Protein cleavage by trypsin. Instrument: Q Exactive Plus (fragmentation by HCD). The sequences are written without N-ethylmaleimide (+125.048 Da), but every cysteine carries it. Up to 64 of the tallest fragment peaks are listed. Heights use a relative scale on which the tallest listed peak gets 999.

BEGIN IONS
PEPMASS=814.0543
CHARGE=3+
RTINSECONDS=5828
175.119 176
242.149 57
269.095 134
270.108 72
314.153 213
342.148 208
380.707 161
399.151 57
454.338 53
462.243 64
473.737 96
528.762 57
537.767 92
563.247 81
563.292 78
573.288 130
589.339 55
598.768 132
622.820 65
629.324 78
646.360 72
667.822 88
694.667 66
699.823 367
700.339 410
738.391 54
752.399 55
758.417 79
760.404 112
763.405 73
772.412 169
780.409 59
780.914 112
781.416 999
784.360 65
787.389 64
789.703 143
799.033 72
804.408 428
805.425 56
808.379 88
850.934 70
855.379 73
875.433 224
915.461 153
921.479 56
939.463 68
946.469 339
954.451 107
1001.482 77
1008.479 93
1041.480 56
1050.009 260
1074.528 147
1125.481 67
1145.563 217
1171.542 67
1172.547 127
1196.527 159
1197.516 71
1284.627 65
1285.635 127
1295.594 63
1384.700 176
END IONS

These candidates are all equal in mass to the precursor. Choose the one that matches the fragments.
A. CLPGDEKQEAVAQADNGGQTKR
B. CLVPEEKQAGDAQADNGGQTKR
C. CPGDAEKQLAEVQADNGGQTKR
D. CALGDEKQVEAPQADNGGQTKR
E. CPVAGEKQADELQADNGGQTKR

It's A: CLPGDEKQEAVAQADNGGQTKR. Matching b and y ions: 23 for A, 15 for B, 10 for C, 10 for D and 11 for E.

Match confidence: very high, 99%
Ions assigned:
m/z 175.119: y1
m/z 589.339: y5
m/z 646.360: y6
m/z 760.404: y7
m/z 380.707: y7^2
m/z 875.433: y8
m/z 946.469: y9
m/z 473.737: y9^2
m/z 1074.528: y10
m/z 537.767: y10^2
m/z 1145.563: y11
m/z 573.288: y11^2
m/z 622.820: y12^2
m/z 850.934: y16^2
m/z 915.461: y17^2
m/z 1001.482: y19^2
m/z 1050.009: y20^2
m/z 700.339: y20^3
m/z 342.148: b2
m/z 1125.481: b9
m/z 563.247: b9^2
m/z 1196.527: b10
m/z 598.768: b10^2
m/z 1295.594: b11
m/z 528.762: y10-18^2
m/z 314.153: a2
m/z 808.379: p-17^3
m/z 242.149: int(AVA)
m/z 270.108: int(PGD)
m/z 399.151: int(PGDE)